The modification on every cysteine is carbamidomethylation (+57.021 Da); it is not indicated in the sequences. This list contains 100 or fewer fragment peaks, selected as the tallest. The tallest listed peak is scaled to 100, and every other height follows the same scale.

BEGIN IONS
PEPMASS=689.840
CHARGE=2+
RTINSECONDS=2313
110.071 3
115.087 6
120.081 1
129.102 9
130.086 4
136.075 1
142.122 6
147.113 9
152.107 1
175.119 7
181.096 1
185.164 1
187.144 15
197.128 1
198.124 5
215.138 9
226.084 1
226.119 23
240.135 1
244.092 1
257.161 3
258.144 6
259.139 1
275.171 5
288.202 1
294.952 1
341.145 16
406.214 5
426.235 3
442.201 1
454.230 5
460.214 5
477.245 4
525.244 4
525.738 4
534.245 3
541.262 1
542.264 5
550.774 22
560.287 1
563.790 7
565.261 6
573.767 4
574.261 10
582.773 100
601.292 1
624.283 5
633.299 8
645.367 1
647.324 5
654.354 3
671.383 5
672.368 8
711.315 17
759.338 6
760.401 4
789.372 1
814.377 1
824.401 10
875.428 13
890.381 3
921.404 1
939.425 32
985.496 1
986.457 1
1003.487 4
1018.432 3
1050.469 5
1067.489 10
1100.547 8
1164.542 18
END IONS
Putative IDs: {"ITPQDLSM(+15.99)AMQK": "99%"}
PTMs: oxidation on M8; Chemical formula: C57H99N15O20S2; Monoisotopic mass: 1377.6632 Da; Share of listed intensity explained: 77%; Protein: Nucleoporin p58/p45 (NUP58, Q9BVL2); Residues: 380-391; Precursor neutral mass: 1377.665 Da; Stretches of unproven order: none
What each peak is: {"y1-H2O": 129.102, "y1-NH3": 130.086, "y1": 147.113, "a2": 187.144, "b2-H2O": 197.128, "internal PQ-CO": 198.124, "b2": 215.138, "internal PQ": 226.119, "internal QD": 244.092, "y2-H2O": 257.161, "y2-NH3": 258.144, "y2": 275.171, "internal PQD": 341.145, "y3": 406.214, "internal PQDL": 454.230, "y4": 477.245, "y9-H2O^2": 525.244, "y9-NH3^2": 525.738, "y9^2": 534.245, "internal PQDLS": 541.262, "y10-CH4SO^2": 550.774, "y5-CH4SO": 560.287, "y10-H2O^2": 573.767, "y10-NH3^2": 574.261, "y10^2": 582.773, "y5": 624.283, "y11^2": 633.299, "y6": 711.315, "y7-CH4SO": 760.401, "y7": 824.401, "y8-CH4SO": 875.428, "y8": 939.425, "y9-CH4SO": 1003.487, "y9": 1067.489, "y10": 1164.542}

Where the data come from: In terms of species, the sample is from Homo sapiens. Fragmentation technique: HCD.